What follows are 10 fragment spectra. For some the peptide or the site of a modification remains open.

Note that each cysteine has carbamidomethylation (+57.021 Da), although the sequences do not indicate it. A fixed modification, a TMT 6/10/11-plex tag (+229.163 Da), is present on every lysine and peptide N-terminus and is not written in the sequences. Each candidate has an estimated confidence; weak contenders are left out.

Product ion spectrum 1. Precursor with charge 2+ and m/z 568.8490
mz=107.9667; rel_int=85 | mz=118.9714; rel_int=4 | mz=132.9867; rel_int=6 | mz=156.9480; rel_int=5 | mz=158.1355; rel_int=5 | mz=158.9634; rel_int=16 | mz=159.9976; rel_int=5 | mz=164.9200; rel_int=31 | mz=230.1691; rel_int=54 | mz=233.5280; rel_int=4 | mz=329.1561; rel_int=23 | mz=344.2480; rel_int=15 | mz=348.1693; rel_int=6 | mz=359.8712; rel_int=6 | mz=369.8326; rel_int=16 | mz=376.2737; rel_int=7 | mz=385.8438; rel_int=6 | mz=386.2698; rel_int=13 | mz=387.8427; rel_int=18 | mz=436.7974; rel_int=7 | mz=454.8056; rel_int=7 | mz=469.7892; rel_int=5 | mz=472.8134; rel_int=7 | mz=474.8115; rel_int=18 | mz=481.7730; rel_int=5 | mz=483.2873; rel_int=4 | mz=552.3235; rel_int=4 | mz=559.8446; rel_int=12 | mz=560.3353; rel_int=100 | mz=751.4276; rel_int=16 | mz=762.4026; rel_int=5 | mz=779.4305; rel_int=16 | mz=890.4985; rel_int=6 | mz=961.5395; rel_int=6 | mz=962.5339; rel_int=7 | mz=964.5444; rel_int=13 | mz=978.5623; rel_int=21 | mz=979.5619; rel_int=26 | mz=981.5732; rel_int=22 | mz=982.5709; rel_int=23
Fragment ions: no ion series assigned
First choice: not identified

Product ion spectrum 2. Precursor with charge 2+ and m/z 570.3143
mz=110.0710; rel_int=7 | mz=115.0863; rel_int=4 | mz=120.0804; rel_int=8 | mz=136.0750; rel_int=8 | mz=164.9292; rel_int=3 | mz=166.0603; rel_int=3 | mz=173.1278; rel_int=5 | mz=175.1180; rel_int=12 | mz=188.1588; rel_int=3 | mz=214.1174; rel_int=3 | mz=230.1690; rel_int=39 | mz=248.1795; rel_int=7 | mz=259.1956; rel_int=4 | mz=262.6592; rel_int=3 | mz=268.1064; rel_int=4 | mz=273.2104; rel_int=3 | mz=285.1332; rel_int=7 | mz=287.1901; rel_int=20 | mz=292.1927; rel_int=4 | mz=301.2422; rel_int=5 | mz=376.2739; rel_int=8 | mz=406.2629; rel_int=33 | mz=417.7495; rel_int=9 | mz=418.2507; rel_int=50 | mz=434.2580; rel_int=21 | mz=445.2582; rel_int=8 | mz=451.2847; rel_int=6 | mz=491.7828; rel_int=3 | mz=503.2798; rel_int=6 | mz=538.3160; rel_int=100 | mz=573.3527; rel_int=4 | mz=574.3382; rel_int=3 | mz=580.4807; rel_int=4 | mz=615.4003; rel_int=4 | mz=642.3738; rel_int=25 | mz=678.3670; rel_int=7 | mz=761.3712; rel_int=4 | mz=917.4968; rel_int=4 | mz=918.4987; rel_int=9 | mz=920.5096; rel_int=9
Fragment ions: no ion series assigned
First choice: no confident match

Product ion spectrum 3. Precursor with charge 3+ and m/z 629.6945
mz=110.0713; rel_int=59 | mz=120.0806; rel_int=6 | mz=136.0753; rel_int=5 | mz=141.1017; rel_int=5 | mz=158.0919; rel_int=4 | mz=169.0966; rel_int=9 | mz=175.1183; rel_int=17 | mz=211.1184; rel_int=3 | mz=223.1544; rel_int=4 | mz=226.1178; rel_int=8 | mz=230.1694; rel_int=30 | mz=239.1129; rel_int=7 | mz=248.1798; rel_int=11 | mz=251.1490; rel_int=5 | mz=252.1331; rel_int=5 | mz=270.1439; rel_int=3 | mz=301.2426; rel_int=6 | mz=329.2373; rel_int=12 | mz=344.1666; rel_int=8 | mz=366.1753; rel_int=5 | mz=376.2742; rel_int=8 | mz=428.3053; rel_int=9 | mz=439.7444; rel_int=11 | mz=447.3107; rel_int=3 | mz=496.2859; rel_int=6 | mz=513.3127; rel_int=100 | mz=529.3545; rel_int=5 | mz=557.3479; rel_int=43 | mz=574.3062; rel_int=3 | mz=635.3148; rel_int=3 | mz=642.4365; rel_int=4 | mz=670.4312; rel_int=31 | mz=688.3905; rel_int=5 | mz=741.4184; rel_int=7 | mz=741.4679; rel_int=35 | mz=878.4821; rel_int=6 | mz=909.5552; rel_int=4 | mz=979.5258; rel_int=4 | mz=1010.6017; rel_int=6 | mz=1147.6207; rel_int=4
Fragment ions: no ion series assigned
First choice: no reliable match

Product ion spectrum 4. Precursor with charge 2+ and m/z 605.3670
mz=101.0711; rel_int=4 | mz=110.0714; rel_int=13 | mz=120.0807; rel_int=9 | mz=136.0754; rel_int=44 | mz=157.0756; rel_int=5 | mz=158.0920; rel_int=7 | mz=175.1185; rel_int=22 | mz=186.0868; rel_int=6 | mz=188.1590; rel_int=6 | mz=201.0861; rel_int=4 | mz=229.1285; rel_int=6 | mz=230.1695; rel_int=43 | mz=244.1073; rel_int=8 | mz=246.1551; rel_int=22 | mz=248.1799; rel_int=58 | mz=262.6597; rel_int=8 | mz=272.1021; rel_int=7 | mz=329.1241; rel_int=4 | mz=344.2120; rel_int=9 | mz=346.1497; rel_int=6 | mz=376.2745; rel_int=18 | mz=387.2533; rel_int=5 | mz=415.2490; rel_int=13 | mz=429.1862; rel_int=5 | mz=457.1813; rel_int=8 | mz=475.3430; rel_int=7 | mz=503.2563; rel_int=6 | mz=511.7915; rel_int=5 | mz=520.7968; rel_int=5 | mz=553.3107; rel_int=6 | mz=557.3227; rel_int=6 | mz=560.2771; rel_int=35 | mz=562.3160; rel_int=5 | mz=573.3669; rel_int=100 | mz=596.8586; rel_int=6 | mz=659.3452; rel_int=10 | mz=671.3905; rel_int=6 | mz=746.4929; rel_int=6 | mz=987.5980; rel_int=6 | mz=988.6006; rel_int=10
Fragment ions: [(573.3669, "parent-CH4SO++"), (230.1695, "whole tag"), (376.2745, "y1"), (475.3430, "y2"), (746.4929, "y5"), (503.2563, "b3-H2O"), (671.3905, "b5-CH4SO"), (596.8586, "parent-NH3++")]
First choice: M[Oxidation]SGTIVK (toss-up, 55%); another sequence or form (toss-up, 45%)

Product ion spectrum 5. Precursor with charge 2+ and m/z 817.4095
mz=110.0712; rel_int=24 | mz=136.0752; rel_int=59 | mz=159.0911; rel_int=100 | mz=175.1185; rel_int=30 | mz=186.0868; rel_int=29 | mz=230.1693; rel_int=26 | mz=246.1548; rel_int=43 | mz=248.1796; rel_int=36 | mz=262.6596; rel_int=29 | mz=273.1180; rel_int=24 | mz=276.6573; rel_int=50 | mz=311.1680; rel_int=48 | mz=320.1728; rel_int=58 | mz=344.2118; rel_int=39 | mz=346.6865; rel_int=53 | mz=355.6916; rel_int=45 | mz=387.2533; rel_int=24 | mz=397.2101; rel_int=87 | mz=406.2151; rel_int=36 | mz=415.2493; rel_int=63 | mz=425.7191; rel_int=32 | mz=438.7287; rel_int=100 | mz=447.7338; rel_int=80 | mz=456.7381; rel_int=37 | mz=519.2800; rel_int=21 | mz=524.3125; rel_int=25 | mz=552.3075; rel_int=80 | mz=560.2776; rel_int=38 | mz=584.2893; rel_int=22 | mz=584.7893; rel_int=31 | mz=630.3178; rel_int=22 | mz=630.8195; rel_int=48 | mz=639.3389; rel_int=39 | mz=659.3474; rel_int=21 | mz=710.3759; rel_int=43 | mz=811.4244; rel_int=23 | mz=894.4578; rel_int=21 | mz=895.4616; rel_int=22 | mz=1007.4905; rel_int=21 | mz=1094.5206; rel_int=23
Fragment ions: no ion series assigned
First choice: unassigned

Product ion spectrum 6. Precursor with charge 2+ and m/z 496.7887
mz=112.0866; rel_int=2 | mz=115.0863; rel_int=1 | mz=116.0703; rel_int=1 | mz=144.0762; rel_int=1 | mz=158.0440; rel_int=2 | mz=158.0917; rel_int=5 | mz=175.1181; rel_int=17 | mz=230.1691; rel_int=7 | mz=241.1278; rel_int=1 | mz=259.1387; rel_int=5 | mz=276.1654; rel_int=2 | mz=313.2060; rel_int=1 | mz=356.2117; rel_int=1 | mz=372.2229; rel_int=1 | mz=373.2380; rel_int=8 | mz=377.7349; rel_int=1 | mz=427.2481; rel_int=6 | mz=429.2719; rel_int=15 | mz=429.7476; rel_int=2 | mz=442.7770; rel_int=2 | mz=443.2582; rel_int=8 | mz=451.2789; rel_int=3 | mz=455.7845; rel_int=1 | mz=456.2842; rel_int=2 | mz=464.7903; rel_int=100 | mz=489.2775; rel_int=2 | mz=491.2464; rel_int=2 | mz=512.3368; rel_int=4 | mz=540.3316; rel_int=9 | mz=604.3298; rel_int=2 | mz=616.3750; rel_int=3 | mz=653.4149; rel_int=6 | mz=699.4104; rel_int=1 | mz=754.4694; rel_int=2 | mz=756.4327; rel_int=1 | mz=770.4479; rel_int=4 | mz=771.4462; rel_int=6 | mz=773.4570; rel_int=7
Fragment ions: [(464.7903, "parent-CH4SO++"), (175.1181, "y1"), (540.3316, "b4-CH4SO"), (443.2582, "y4-NH3"), (230.1691, "whole tag"), (653.4149, "b5-CH4SO"), (259.1387, "y2-NH3"), (158.0917, "y1-NH3"), (616.3750, "y6"), (754.4694, "b6-CH4SO"), (112.0866, "imm(R-NH3)"), (604.3298, "b4"), (276.1654, "y2"), (699.4104, "b5-H2O"), (372.2229, "y3-NH3")]
First choice: M[Oxidation]GVALTR (very likely, 85%); another sequence or form (long shot, 15%)

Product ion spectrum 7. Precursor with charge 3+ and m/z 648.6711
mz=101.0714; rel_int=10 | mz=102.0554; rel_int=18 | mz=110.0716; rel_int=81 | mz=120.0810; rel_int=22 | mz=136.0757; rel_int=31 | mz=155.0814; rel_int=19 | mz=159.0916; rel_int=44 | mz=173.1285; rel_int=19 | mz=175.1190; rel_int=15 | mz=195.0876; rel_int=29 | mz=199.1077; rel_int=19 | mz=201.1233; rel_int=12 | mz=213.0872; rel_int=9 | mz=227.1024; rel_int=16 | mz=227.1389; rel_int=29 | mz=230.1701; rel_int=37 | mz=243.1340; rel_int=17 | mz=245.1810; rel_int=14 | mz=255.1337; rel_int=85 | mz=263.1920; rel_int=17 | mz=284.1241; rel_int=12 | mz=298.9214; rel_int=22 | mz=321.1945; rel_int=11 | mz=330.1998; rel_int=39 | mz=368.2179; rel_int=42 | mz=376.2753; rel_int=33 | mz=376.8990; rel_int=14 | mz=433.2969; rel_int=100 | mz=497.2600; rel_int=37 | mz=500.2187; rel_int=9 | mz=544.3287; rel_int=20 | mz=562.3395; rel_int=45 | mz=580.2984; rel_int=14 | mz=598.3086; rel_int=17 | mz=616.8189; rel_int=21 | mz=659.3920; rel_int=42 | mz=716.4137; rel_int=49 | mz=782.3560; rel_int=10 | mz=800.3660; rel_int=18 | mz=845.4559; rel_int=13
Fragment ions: no ion series assigned
First choice: not identified

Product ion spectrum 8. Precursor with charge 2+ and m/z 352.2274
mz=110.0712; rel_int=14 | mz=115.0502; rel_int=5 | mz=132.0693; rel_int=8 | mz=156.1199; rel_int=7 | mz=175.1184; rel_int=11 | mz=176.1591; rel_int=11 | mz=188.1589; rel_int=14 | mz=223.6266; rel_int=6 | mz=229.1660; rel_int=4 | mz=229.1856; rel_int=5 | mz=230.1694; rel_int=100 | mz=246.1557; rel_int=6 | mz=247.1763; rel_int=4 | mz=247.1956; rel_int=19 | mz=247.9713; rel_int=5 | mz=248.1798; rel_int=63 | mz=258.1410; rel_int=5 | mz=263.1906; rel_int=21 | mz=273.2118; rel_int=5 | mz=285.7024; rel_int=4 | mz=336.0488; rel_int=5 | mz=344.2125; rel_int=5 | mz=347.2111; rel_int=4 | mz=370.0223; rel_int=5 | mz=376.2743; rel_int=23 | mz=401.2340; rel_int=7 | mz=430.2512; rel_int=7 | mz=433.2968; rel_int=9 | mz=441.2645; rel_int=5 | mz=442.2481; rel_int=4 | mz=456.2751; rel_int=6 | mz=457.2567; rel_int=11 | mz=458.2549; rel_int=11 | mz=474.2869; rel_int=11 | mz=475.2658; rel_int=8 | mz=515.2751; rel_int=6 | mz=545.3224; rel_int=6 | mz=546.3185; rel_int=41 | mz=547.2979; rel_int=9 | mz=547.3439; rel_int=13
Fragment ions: no ion series assigned
First choice: unassigned

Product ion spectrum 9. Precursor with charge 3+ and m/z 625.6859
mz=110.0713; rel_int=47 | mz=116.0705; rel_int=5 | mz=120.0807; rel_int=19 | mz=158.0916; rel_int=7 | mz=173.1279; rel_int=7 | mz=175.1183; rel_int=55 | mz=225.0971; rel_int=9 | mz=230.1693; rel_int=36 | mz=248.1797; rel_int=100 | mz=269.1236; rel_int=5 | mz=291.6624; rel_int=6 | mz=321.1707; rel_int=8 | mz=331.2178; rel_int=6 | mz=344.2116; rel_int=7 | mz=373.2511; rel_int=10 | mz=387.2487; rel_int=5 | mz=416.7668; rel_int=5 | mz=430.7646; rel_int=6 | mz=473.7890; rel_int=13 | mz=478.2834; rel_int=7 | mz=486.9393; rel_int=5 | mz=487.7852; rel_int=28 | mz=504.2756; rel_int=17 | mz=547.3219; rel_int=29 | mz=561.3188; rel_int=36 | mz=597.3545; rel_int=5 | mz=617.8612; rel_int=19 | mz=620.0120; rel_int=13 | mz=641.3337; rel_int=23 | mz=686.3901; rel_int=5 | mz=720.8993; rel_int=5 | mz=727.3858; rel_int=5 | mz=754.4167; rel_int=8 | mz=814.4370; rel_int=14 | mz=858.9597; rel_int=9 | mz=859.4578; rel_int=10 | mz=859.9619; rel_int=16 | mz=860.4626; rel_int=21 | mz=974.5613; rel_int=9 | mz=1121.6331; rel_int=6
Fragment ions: no ion series assigned
First choice: unassigned

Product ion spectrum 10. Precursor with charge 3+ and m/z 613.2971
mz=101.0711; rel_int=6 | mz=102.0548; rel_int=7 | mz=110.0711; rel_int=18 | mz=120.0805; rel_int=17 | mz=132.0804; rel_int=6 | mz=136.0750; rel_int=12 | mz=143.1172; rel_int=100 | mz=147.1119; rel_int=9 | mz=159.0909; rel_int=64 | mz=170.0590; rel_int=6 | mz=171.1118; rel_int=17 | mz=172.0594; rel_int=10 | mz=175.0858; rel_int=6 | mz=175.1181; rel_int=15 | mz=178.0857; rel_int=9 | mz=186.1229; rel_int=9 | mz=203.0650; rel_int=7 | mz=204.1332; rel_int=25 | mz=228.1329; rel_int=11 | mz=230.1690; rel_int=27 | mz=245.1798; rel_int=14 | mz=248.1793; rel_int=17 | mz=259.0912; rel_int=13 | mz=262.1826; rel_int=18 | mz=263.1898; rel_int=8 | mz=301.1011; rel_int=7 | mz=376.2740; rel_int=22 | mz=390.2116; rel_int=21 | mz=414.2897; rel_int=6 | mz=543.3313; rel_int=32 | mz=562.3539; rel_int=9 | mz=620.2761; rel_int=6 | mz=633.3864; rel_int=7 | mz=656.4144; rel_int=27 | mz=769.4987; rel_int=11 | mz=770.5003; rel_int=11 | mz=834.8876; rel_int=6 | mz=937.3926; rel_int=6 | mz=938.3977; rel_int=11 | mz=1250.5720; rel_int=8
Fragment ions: no ion series assigned
First choice: not identified

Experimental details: Sample source (organism): Mus musculus. Sample details: material: CD4+ T cell blasts; extract: streptavidin affinity purification; mixed: p110δ-AviTag vs control pull-down, unstimulated vs TCR-stimulated. The sample was digested using trypsin. Data were collected with HCD fragmentation on Q Exactive Plus.